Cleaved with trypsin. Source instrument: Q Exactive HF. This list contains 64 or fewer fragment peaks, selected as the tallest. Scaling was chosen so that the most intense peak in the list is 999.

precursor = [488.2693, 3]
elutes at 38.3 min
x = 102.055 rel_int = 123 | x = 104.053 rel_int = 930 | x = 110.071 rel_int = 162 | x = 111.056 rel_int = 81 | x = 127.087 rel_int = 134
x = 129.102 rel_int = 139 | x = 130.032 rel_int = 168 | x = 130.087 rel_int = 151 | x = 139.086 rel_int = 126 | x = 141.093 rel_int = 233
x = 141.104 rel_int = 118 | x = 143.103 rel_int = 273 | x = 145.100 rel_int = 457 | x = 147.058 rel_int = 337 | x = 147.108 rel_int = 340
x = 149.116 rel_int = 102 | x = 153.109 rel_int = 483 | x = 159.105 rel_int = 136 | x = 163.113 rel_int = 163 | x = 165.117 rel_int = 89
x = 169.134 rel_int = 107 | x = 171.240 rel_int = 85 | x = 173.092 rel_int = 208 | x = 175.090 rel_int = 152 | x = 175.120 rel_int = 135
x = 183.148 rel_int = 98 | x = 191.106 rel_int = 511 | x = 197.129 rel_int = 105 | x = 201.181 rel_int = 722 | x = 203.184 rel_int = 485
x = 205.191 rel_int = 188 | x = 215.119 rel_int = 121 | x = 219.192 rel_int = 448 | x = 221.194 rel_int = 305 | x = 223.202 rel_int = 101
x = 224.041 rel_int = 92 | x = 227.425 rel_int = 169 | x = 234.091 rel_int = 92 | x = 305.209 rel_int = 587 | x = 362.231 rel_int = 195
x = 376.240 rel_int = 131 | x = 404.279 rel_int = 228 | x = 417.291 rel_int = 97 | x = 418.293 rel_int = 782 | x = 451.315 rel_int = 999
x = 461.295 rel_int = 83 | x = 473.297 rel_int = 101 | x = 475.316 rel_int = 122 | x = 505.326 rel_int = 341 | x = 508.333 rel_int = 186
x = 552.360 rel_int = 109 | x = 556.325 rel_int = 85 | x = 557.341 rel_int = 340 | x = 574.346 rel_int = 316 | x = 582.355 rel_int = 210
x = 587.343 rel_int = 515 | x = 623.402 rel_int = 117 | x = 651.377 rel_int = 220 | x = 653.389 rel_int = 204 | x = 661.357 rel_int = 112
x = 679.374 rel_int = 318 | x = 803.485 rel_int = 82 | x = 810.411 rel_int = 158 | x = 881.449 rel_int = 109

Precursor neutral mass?
In daltons, 1461.786, from (m/z − 1.00728) × 3.

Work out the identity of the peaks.
104.053 -> immonium M | 305.209 -> cleaved tag | 418.293 -> b1 | 451.315 -> y1 | 505.326 -> b2 | 582.355 -> y2 | 651.377 -> a3 | 653.389 -> y3 | 661.357 -> b3-H2O | 679.374 -> b3 | 810.411 -> b4 | 881.449 -> b5

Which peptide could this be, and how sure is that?
- (itraq8)-LSC(pam)MAMK(itraq8) | 90%

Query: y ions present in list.
y1, y2 and y3.